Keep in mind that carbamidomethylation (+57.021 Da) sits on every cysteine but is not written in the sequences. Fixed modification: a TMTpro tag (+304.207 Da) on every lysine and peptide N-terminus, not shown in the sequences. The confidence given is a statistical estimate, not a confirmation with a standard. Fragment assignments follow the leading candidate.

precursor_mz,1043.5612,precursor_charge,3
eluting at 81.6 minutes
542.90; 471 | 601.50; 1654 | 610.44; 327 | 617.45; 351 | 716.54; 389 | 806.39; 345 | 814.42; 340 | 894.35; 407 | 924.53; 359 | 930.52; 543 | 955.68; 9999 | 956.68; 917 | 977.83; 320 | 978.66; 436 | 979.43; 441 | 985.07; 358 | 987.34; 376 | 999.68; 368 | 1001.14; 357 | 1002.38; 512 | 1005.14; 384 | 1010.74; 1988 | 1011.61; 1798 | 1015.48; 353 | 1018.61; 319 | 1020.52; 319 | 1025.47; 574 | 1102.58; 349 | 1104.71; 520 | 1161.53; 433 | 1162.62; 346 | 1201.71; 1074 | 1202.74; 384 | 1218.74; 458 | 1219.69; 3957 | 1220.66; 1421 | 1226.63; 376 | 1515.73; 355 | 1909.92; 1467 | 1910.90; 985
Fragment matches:
b9-H2O++: 601.50
b3: 617.45
b4: 716.54
y7: 806.39
y18++: 955.68
y19++: 1005.14
y9: 1018.61
b8-H2O: 1102.58
b9-H2O: 1201.71
b9: 1219.69
b9 13C: 1220.66
y14: 1515.73
y18: 1909.92
y18 13C: 1910.90
Top candidate: LQAVSESTVPPSLPVDSVVITESDAQR
Estimated confidence: very likely, 90%
Modifications: only the fixed ones
Molecular formula: C129[13C]7H227N33[15N]2O48
Theoretical neutral mass: 3127.6573 Da
Explained intensity: 62%
Cleavages seen: 7 of 26
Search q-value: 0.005
Protein match: A-kinase anchor protein 9 (AKAP9, Q99996)
Position in protein: 1372-1398
Stretches of unproven order: L1-A3, S5-T8, P10-L13, P14-V18, V19-I20, T21-R27

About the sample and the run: Species of origin: Homo sapiens. Sample conditions: material: retina (macular punch inferior to fovea); mixed in multiplex: post-mortem interval 12 h and 18 h, 7 donors; fraction: high pH fraction 22% acetonitrile. Protein cleavage by trypsin. Tandem mass spectra were obtained on Orbitrap Eclipse by means of CID fragmentation. Fragments were measured at unit resolution, so match them within 0.5 m/z.